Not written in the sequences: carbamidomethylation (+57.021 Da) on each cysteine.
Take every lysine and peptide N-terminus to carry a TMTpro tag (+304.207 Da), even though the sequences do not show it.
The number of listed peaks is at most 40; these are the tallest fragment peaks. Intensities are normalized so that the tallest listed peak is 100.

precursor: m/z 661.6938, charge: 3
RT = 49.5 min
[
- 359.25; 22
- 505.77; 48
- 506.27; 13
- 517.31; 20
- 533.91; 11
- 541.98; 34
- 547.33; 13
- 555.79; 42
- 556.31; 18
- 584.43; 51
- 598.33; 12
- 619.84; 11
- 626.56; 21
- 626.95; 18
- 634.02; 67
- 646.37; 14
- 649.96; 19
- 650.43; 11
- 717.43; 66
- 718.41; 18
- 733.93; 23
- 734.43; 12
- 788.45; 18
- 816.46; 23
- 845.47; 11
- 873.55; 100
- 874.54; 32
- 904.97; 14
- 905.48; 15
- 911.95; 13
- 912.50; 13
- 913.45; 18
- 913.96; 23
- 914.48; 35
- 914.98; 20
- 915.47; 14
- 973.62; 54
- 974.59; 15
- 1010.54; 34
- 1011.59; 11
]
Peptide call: LNQGAGQHGVAETLQR (prob. 99%)
Mods: only the fixed ones | Elemental formula: C77[13C]7H140N26[15N]2O27 | Share of listed intensity explained: 66% | Backbone bonds with an ion: 8 of 15 | Organism: Streptomyces formicae | Stretches of unproven order: L1-A5, V10-A11, T13-Q15
Peak assignments: {"y6 2+ or b4 2+": 359.25, "y9 2+": 505.77, "y4": 517.31, "b8 2+": 555.79, "b9 2+": 584.43, "y11 2+": 598.33, "y12 2+ or b10 2+": 634.02, "y5": 646.37, "y6 or b4": 717.43, "b12 2+": 733.93, "b5": 788.45, "y7": 816.46, "b6": 845.47, "y8": 873.55, "y8 M+1": 874.54, "b15 2+": 905.48, "b7": 973.62, "b7 M+1": 974.59, "y9": 1010.54, "y9 M+1": 1011.59}

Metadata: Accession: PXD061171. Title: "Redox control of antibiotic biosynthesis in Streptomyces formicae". The sample material stems from Streptomyces formicae. The sample: material: whole-cell biomass; medium: SFM agar; time: 5 days growth. Proteins were proteolysed with trypsin. Tandem mass spectra were obtained on Orbitrap Eclipse by means of CID fragmentation. Fragments were measured at unit resolution, so match them within 0.5 m/z.